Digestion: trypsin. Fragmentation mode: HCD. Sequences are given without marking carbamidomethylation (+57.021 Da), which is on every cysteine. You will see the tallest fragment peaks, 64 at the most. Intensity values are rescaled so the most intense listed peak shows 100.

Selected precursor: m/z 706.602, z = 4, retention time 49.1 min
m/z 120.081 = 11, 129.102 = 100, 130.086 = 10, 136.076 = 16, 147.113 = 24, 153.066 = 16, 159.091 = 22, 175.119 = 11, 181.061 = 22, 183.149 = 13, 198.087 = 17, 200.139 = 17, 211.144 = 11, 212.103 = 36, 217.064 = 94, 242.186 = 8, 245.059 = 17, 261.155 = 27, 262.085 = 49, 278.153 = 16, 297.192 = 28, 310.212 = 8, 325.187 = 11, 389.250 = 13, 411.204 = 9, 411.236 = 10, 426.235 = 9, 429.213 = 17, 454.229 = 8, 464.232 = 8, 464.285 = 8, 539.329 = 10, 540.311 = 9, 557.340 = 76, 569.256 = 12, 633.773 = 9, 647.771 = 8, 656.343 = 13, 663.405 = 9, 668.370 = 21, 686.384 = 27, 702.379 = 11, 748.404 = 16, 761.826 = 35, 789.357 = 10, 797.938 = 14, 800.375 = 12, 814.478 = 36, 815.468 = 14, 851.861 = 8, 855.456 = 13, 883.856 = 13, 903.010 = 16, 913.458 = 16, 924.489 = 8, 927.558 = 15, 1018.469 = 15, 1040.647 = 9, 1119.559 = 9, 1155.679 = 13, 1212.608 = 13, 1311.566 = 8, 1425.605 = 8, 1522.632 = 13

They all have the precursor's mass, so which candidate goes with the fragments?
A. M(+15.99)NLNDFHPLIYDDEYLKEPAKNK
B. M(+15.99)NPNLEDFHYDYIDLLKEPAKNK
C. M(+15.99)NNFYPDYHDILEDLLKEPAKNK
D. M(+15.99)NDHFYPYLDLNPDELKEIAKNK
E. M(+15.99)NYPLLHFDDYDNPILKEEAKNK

The peptide is M(+15.99)NPNLEDFHYDYIDLLKEPAKNK (B). Compare the matched b and y ions: 9 for A, 13 for B, 11 for C, 5 for D and 5 for E.

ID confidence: 99%
Fragment ions:
- 120.081: imm. F
- 129.102: y1-H2O+
- 130.086: y1-NH3+
- 136.076: imm. Y
- 147.113: y1+
- 198.087: b2-CH4SO+
- 245.059: b2-NH3+
- 261.155: y2+
- 262.085: b2+
- 297.192: PAK internal
- 325.187: PNL internal
- 389.250: y3+
- 411.236: PAKN internal
- 426.235: KEPA internal
- 454.229: PNLE internal
- 464.285: y8++
- 540.311: y5-NH3+
- 557.340: y5+
- 569.256: PNLED internal
- 668.370: y6-H2O+
- 686.384: y6+
- 814.478: y7+
- 855.456: y14++
- 883.856: b14-NH3++
- 927.558: y8+
- 1040.647: y9+
- 1119.559: y18++
- 1155.679: y10+